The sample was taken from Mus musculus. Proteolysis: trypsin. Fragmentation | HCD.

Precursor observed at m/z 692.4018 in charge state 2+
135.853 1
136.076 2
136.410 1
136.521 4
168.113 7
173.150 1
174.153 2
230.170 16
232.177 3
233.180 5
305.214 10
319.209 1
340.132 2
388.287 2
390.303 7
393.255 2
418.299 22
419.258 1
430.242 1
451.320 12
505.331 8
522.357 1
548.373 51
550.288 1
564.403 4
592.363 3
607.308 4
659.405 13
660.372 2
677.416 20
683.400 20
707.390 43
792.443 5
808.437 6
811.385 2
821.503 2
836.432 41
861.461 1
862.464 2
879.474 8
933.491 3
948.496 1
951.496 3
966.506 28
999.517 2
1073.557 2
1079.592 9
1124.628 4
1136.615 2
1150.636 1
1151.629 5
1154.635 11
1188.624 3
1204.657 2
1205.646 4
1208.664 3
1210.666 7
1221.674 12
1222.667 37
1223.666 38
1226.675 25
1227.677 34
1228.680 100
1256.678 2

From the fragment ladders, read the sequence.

In neutral form, the 2+ precursor at m/z 692.4018 has a mass of 1382.789 Da.

For the y series, read from the C-terminus and start from water plus a proton (19.018):
y1 451.320: +432.302 = K(+304.21)
y2 548.373: +97.053 = P
y3 677.416: +129.043 = E
y4 792.443: +115.027 = D
y5 879.474: +87.031 = S
y6 966.506: +87.032 = S
Gap between the last y ion and the whole peptide (MH+): 417.29 = L/I with the terminal +304.21

b series, N-terminal end first, starting from the mass of a proton (1.007):
b1 418.299: +417.292 = L/I with the terminal +304.21
b2 505.331: +87.032 = S
b3 592.363: +87.032 = S
b4 707.390: +115.027 = D
b5 836.432: +129.042 = E
b6 933.491: +97.059 = P
Remaining mass between the last b ion and MH+ - H2O: 432.29 = K(+304.21)

The sequence assigned to this spectrum is [+304.2071]-LSSDEPK[+304.2071], and its computed mass is 1382.790 Da. These steps cannot tell L from I.

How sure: 99%
Fragment annotation: 548.373 [y2] | 707.390 [b4] | 836.432 [b5] | 966.506 [y6] | 418.299 [b1] | 677.416 [y3] | 683.400 [prec-H2O++] | 659.405 [y3-H2O] | 451.320 [y1] | 305.214 [tag ion] | 879.474 [y5] | 505.331 [b2] | 390.303 [a1] | 808.437 [a5] | 792.443 [y4] | 592.363 [b3] | 933.491 [b6] | 861.461 [y5-H2O] | 948.496 [y6-H2O]